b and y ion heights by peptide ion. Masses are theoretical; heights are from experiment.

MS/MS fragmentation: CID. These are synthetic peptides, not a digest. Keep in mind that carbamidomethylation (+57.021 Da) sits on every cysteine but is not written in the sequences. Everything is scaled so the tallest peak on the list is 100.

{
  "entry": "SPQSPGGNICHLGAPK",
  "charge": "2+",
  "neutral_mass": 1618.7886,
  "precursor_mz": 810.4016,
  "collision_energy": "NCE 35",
  "mzs": [244.166, 313.151, 315.203, 372.224, 400.183, 485.308, 554.257, 562.287, 611.278, 622.367, 624.793, 653.304, 654.330, 688.822, 718.359, 725.321, 737.349, 766.886, 782.398, 838.405, 895.482, 998.436, 1009.525, 1066.546, 1123.568, 1135.495, 1220.620, 1248.579, 1305.600, 1307.652, 1376.638, 1435.711],
  "intensities": [8, 3, 2, 12, 17, 7, 2, 3, 44, 8, 1, 1, 38, 9, 16, 3, 4, 22, 16, 3, 6, 2, 4, 7, 10, 7, 100, 12, 4, 28, 26, 3],
  "assignment": ["y2", "b3", "y3", "y4", "b4", "y5", "b6", "y11^2", "b7", "y6", "b12^2", "b13^2", "y13^2", "b14^2", "y14^2", "b8", "b15^2", "y15^2", "y7", "b9", "y8", "b10", "y9", "y10", "y11", "b11", "y12", "b12", "b13", "y13", "b14", "y14"]
}

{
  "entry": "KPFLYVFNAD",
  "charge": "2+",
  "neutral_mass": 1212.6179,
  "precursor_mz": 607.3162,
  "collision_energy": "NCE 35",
  "mzs": [205.082, 226.155, 319.125, 373.223, 374.723, 448.257, 466.193, 486.307, 505.279, 540.797, 565.262, 649.371, 728.325, 748.439, 841.409, 895.508, 988.477, 1009.551, 1080.588],
  "intensities": [17, 8, 12, 7, 3, 8, 37, 48, 20, 81, 31, 46, 29, 100, 8, 59, 8, 62, 10],
  "assignment": ["y2", "b2", "y3", "b3", "b6^2", "b7^2", "y4", "b4", "b8^2", "b9^2", "y5", "b5", "y6", "b6", "y7", "b7", "y8", "b8", "b9"]
}

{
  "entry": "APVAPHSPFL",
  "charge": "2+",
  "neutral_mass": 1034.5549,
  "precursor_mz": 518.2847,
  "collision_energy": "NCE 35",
  "mzs": [169.097, 268.166, 279.170, 339.203, 349.187, 376.223, 379.203, 434.240, 436.255, 452.737, 463.255, 482.766, 573.314, 600.314, 660.346, 697.367, 757.399, 768.404, 867.472, 904.468, 964.525],
  "intensities": [15, 30, 17, 27, 1, 19, 10, 31, 2, 100, 14, 87, 14, 7, 21, 57, 30, 72, 38, 39, 2],
  "assignment": ["b2", "b3", "y2", "b4", "y6^2", "y3", "b8^2", "y8^2", "b5", "b9^2", "y4", "y9^2", "b6", "y5", "b7", "y6", "b8", "y7", "y8", "b9", "y9"]
}

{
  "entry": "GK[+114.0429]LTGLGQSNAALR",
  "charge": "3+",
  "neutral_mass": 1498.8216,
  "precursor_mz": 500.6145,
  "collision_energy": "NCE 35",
  "mzs": [175.119, 272.664, 288.203, 300.167, 316.180, 342.706, 359.240, 371.216, 380.209, 408.720, 413.251, 430.277, 435.246, 465.262, 478.762, 493.773, 514.298, 535.783, 544.320, 571.320, 600.838, 606.820, 631.352, 663.362, 684.404, 721.907, 741.425, 759.411, 816.432, 869.484, 956.516],
  "intensities": [13, 9, 28, 21, 13, 17, 63, 18, 32, 61, 41, 53, 60, 21, 55, 37, 27, 37, 100, 57, 37, 17, 91, 12, 76, 3, 28, 9, 8, 11, 2],
  "assignment": ["y1", "y5^2", "y2", "b2", "y6^2", "b6^2", "y3", "b7^2", "y7^2", "y8^2", "b3", "y4", "b8^2", "y9^2", "b9^2", "y10^2", "b4", "b10^2", "y5", "b5", "y12^2", "b12^2", "y6", "b13^2", "b6", "y13^2", "b7", "y7", "y8", "b8", "b9"]
}

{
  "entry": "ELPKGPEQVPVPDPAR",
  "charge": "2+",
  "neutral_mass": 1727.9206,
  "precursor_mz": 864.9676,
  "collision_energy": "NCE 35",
  "mzs": [343.209, 458.236, 468.282, 489.766, 525.303, 538.293, 555.289, 631.330, 654.357, 695.378, 743.904, 751.398, 777.912, 800.446, 850.478, 978.525, 1174.647, 1204.632, 1261.654, 1386.726, 1389.749, 1486.801],
  "intensities": [32, 1, 1, 2, 2, 1, 8, 1, 1, 3, 100, 28, 2, 20, 5, 8, 4, 8, 31, 25, 2, 2],
  "assignment": ["y3", "y4", "b4", "b9^2", "b5", "b10^2", "y5", "y12^2", "y6", "y13^2", "y14^2", "b7", "b15^2", "y15^2", "y8", "b9", "b11", "y11", "y12", "b13", "y13", "y14"]
}

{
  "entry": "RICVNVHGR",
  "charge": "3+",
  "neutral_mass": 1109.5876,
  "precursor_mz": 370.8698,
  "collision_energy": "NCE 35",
  "mzs": [175.119, 185.103, 215.615, 232.140, 234.638, 265.149, 270.192, 291.659, 322.171, 341.193, 421.208, 430.223, 440.235, 468.268, 477.751, 529.292, 582.311, 643.334, 681.379, 742.403, 841.410],
  "intensities": [58, 63, 31, 91, 33, 16, 11, 23, 40, 10, 6, 86, 27, 75, 12, 46, 35, 100, 4, 41, 3],
  "assignment": ["y1", "y3^2", "b3^2", "y2", "y4^2", "b4^2", "b2", "y5^2", "b5^2", "y6^2", "y7^2", "b3", "b7^2", "y4", "y8^2", "b4", "y5", "b5", "y6", "b6", "y7"]
}

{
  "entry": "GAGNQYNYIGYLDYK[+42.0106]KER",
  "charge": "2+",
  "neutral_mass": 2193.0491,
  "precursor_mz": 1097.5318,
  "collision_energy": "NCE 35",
  "mzs": [428.189, 432.257, 591.252, 602.362, 705.295, 765.425, 802.409, 868.358, 880.452, 881.907, 883.941, 945.955, 947.970, 981.442, 993.536, 1004.992, 1033.503, 1038.464, 1069.021, 1156.600, 1201.527, 1213.621, 1314.611, 1326.705, 1429.638, 1489.769, 1603.812, 1762.807, 1766.875, 1890.902],
  "intensities": [1, 5, 3, 5, 4, 52, 2, 5, 24, 3, 3, 5, 10, 10, 30, 5, 20, 1, 4, 16, 3, 100, 3, 42, 15, 23, 18, 2, 10, 1],
  "assignment": ["b5", "y3", "b6", "y4", "b7", "y5", "y12^2", "b8", "y6", "b15^2", "y13^2", "b16^2", "y14^2", "b9", "y7", "y15^2", "y16^2", "b10", "y17^2", "y8", "b11", "y9", "b12", "y10", "b13", "y11", "y12", "b15", "y13", "b16"]
}

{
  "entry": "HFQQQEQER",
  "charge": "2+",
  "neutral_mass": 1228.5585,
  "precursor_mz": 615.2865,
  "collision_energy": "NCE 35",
  "mzs": [175.119, 271.130, 281.135, 285.135, 304.162, 345.164, 399.680, 413.193, 432.220, 463.709, 473.223, 541.252, 546.757, 561.263, 669.310, 689.321, 798.353, 817.380, 926.411, 945.438, 1055.454, 1092.507],
  "intensities": [6, 1, 3, 50, 35, 10, 6, 19, 14, 4, 47, 3, 29, 56, 3, 18, 33, 45, 12, 100, 14, 36],
  "assignment": ["y1", "b4^2", "y4^2", "b2", "y2", "y5^2", "b6^2", "b3", "y3", "b7^2", "y7^2", "b4", "y8^2", "y4", "b5", "y5", "b6", "y6", "b7", "y7", "b8", "y8"]
}

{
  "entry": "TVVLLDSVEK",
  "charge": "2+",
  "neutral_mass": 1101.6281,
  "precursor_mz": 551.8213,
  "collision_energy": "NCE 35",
  "mzs": [201.123, 276.155, 300.192, 375.224, 413.276, 451.763, 462.256, 526.360, 577.283, 641.387, 690.367, 728.419, 803.451, 827.487, 902.519, 956.530],
  "intensities": [27, 2, 17, 1, 13, 13, 5, 12, 24, 4, 31, 1, 36, 1, 100, 4],
  "assignment": ["b2", "y2", "b3", "y3", "b4", "y8^2", "y4", "b5", "y5", "b6", "y6", "b7", "y7", "b8", "y8", "b9"]
}